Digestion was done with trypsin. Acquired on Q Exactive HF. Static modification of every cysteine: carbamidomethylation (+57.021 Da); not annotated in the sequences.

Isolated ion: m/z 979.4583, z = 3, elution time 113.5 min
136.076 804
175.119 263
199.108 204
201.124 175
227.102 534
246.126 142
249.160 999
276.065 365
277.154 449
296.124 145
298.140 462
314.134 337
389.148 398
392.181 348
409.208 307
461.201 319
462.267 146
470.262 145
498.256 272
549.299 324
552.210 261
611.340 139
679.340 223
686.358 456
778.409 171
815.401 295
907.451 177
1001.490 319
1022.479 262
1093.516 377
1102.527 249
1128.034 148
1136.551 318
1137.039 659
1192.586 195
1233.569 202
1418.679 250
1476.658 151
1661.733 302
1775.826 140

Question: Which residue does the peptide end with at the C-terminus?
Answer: Arginine (R)

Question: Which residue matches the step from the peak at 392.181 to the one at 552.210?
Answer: The interval measures 160.029 and matches cysteine (C) with carbamidomethylation, residue mass 160.031.

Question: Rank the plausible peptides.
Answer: {"YIDCLPESLALGQNEMTWEHSSLSR": 0.99}

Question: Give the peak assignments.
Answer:
- 136.08: Y immonium
- 175.12: y1+
- 199.11: PE-CO internal
- 201.12: SL internal
- 227.10: PE internal
- 249.16: a2+
- 276.07: DC internal
- 277.15: b2+
- 296.12: PES-H2O internal
- 314.13: PES internal
- 389.15: IDC internal
- 392.18: b3+
- 462.27: y4+
- 498.26: PESLA internal
- 549.30: y5+
- 552.21: b4+
- 611.34: PESLAL internal
- 686.36: y6+
- 815.40: y7+
- 1102.53: y9+
- 1128.03: y20-NH3++
- 1233.57: y10+
- 1476.66: y12+
- 1661.73: y14+
Likely also present: VESWIHTQHKPDISKLEMPIEPEVADEVFELDR (4+), giving y5+ 679.34, y6+ 778.41, y7+ 907.45, y8+ 1022.48, y9+ 1093.52, y10+ 1192.59, y12+ 1418.68